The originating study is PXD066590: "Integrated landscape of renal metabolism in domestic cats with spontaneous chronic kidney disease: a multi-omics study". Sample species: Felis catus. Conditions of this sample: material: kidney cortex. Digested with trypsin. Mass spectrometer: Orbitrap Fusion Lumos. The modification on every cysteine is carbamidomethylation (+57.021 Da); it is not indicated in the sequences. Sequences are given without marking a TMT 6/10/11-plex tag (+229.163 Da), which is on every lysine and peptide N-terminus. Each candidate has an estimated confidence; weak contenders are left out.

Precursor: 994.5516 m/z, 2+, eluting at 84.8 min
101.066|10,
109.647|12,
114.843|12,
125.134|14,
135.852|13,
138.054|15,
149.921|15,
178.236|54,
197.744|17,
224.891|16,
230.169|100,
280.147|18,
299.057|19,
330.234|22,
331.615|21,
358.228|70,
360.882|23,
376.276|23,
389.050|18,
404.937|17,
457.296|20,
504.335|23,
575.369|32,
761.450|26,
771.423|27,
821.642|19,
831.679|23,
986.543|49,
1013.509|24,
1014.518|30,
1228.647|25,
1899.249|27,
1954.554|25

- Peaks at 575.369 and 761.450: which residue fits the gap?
  Observed 186.081, residue mass 186.079, matched to tryptophan (W).

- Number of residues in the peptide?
  Its length is 13 residues.

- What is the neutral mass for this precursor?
  The value is 1987.089 Da, the product of (m/z − 1.00728) and 2.

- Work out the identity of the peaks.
  tag ion = 230.17; a1 = 330.23; b1 = 358.23; y1 = 376.28; b2 = 457.30; y2 = 504.34; y3 = 575.37; y4 = 761.45; b5 = 771.42; b7 = 1013.51; b7 M+1 = 1014.52

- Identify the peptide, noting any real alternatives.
  * QVGQENQLTWAQK, 99%

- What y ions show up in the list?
  y1, y2, y3 and y4.